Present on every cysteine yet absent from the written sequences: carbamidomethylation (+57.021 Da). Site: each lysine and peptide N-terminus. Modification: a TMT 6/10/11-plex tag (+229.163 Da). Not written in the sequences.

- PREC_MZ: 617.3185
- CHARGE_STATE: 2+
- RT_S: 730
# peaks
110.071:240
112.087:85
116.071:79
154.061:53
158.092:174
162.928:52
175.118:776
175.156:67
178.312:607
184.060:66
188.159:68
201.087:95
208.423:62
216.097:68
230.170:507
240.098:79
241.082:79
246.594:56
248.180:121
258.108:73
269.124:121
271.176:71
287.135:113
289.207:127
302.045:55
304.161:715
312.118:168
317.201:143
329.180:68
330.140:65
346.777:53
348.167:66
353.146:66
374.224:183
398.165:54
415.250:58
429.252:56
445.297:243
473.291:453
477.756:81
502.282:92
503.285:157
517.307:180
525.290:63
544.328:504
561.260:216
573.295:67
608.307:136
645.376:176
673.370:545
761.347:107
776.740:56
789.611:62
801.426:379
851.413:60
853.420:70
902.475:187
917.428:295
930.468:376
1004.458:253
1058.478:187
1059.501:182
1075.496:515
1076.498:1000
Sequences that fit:
1. SGVAEQEER (99%)
Modified residues: only the fixed ones; Elemental formula: C47[13C]4H85N14[15N]O20; Calculated monoisotopic mass: 1232.6200 Da; Precursor error: +2.0 ppm; Matched intensity: 55%; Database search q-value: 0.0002; Order not shown by the fragments: none
Fragment annotation:
imm R-NH3	112.087
y1-NH3	158.092
y1	175.118
int AE	201.087
whole tag	230.170
int EQ-H2O	240.098
int EQ	258.108
y2-NH3	287.135
a1	289.207
y2	304.161
b1	317.201
b2	374.224
a3	445.297
b3	473.291
b4	544.328
y4	561.260
precursor-H2O(2+)	608.307
a5	645.376
b5	673.370
y6	761.347
b6	801.426
a7	902.475
y8	917.428
b7	930.468

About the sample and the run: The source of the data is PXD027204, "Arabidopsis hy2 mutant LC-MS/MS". Derived from Arabidopsis thaliana. Sample details: strain: Col-4; material: seedlings; genotype: wild type; medium: half-strength Murashige and Skoog, 1% sucrose, agar; fraction: 5. Protein digestion was performed with trypsin. Fragment spectra were generated by HCD and measured on Orbitrap Fusion Lumos.